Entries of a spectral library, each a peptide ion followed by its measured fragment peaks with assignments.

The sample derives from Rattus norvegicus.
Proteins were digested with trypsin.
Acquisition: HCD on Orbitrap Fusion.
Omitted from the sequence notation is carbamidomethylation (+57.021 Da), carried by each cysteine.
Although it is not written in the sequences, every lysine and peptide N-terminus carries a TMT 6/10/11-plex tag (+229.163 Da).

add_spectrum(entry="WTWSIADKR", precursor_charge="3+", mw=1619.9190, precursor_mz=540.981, MZ=np.array([120.081, 158.092, 159.092, 173.150, 175.119, 186.153, 188.160, 230.170, 230.176, 248.181, 258.179, 266.191, 266.692, 273.212, 288.134, 324.206, 357.225, 360.235, 365.240, 374.252, 375.250, 376.277, 377.261, 378.259, 388.256, 416.250, 472.345, 502.823, 515.351, 517.298, 531.844, 532.378, 552.823, 585.382, 603.346, 630.378, 656.420, 658.412, 661.352, 675.383, 696.386, 701.415, 703.378, 718.442, 723.395, 724.898, 731.906, 732.405, 762.417, 772.399, 790.410, 814.499, 831.527, 901.533, 903.494, 918.558, 974.530, 1089.557, 1104.639, 1205.684, 1304.675, 1306.675, 1310.698, 1312.690]), y=np.array([42, 35, 141, 33, 167, 30, 42, 541, 35, 186, 45, 39, 1000, 49, 26, 30, 32, 27, 59, 94, 68, 98, 55, 73, 65, 126, 34, 30, 77, 154, 29, 143, 42, 27, 116, 54, 41, 42, 36, 33, 70, 80, 91, 29, 43, 35, 136, 167, 37, 79, 211, 29, 28, 34, 39, 74, 32, 208, 57, 57, 48, 44, 38, 47]), assignment=["", "y1-NH3", "W immonium", "", "y1", "", "", "tag ion", "", "", "y2-NH3 2+", "", "y2 2+", "", "TW internal", "y3 2+", "", "", "", "", "", "", "", "", "a1", "b1", "", "", "y2-NH3", "b2", "", "y2", "y7 2+", "", "y8 2+", "y3-NH3", "", "", "", "a3", "", "y4-NH3", "b3", "y4", "", "", "", "", "a4", "b4-H2O", "b4", "y5-NH3", "y5", "y6-NH3", "b5", "y6", "b6", "b7", "y7", "y8", "", "", "", ""])
Est. probability: 0.99

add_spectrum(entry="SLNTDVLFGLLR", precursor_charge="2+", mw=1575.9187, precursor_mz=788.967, MZ=np.array([120.081, 136.076, 156.113, 158.092, 173.128, 173.150, 175.119, 186.153, 188.160, 216.098, 230.170, 247.177, 248.181, 271.177, 288.204, 289.208, 317.203, 318.182, 342.273, 365.239, 376.277, 380.704, 402.292, 430.240, 430.286, 446.266, 458.309, 486.783, 505.272, 544.329, 588.351, 604.371, 645.377, 668.896, 669.347, 674.392, 718.463, 760.405, 766.956, 779.961, 817.530, 859.473, 867.979, 901.521, 932.554, 944.564, 972.557, 998.501, 999.503, 1033.608, 1119.623, 1130.619, 1147.647, 1176.647, 1260.729, 1347.765, 1401.780, 1402.779, 1418.798, 1419.798, 1421.812, 1422.808, 1506.171, 1582.619]), y=np.array([290, 152, 58, 104, 70, 82, 613, 120, 121, 80, 1000, 63, 682, 101, 95, 197, 418, 163, 56, 136, 285, 55, 115, 81, 188, 61, 130, 105, 67, 105, 57, 71, 101, 64, 72, 94, 86, 978, 57, 108, 604, 571, 57, 75, 145, 81, 384, 61, 67, 86, 54, 66, 180, 279, 175, 141, 62, 67, 313, 403, 169, 170, 58, 54]), assignment=["F immonium", "", "", "y1-NH3", "", "", "y1", "", "", "NT internal", "tag ion", "", "", "y2-NH3", "y2", "a1", "b1", "LFG internal", "", "", "", "", "a2", "", "b2", "", "y4", "", "", "b3", "y5-NH3", "", "b4", "", "", "", "y6", "b5", "", "p-H2O 2+", "y7", "b6", "", "", "y8", "a7", "b7", "", "", "y9", "b8", "y10-NH3", "y10", "b9", "y11", "", "", "", "", "", "", "", "", ""])
Est. probability: 0.99

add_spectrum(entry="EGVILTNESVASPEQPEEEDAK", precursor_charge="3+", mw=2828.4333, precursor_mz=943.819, MZ=np.array([138.055, 157.097, 167.081, 175.119, 181.061, 181.598, 185.092, 195.076, 197.128, 199.071, 199.107, 216.098, 226.082, 227.066, 227.102, 230.170, 230.177, 240.098, 241.082, 244.093, 244.129, 248.181, 258.108, 259.092, 296.124, 313.114, 314.134, 331.218, 337.151, 338.135, 345.140, 355.161, 356.145, 359.213, 376.276, 397.135, 412.758, 416.234, 421.763, 447.313, 487.308, 515.303, 543.305, 546.262, 562.340, 569.305, 600.393, 628.387, 691.383, 713.476, 741.471, 753.346, 802.414, 820.425, 824.507, 842.518, 938.550, 949.467, 956.561, 1046.519, 1085.602, 1154.625, 1172.636, 1400.678]), y=np.array([73, 51, 79, 38, 35, 64, 33, 42, 32, 55, 234, 65, 65, 30, 308, 479, 34, 62, 42, 49, 92, 176, 35, 32, 32, 72, 49, 54, 36, 39, 46, 172, 50, 129, 266, 46, 69, 206, 28, 479, 277, 748, 52, 30, 163, 31, 123, 1000, 111, 50, 574, 39, 47, 102, 101, 186, 32, 70, 135, 338, 123, 177, 95, 34]), assignment=["", "GV internal", "SP-H2O internal", "", "", "", "SP internal", "", "", "", "PE-CO internal", "TN internal", "NE-H2O internal", "", "PE internal", "tag ion", "", "EQ-H2O internal", "EE-H2O internal", "NE internal", "", "", "EQ internal", "EE internal", "SPE-H2O internal", "", "SPE internal", "a1", "PEQ-H2O internal", "PEE-H2O internal", "TNE internal", "PEQ internal", "PEE internal", "b1", "y1", "", "", "b2", "", "y2", "a3", "b3", "", "", "y3", "", "a4", "b4", "y4", "a5", "b5", "", "y5-H2O", "y5", "b6-H2O", "b6", "b7-H2O", "y6", "b7", "y7", "b8", "b9-H2O", "b9", "y10"])
Est. probability: 0.99